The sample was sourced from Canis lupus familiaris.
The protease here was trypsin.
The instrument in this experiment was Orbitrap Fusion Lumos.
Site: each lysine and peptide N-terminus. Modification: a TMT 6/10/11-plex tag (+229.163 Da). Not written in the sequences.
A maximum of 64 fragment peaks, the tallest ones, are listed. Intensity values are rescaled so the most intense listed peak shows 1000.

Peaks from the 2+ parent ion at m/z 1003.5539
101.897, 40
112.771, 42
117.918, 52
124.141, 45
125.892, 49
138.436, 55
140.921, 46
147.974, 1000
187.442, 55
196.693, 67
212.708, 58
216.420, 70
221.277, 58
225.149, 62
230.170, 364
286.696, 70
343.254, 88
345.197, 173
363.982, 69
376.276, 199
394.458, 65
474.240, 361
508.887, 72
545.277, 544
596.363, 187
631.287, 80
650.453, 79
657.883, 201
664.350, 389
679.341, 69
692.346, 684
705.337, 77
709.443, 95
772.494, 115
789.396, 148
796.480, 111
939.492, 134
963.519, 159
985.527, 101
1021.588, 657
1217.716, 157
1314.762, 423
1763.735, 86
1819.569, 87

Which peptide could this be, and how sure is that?
1) DEAFPPVPQSLGYK, 99%

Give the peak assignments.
{"376.276": "y1", "596.363": "y3", "709.443": "y4", "796.480": "y5", "1021.588": "y7", "1217.716": "y9", "1314.762": "y10", "657.883": "y10^2", "345.197": "b1", "474.240": "b2", "545.277": "b3", "692.346": "b4", "789.396": "b5", "985.527": "b7", "664.350": "a4", "230.170": "tag ion"}

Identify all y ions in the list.
y1, y3, y4, y5, y7, y9 and y10.

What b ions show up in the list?
b1, b2, b3, b4, b5 and b7.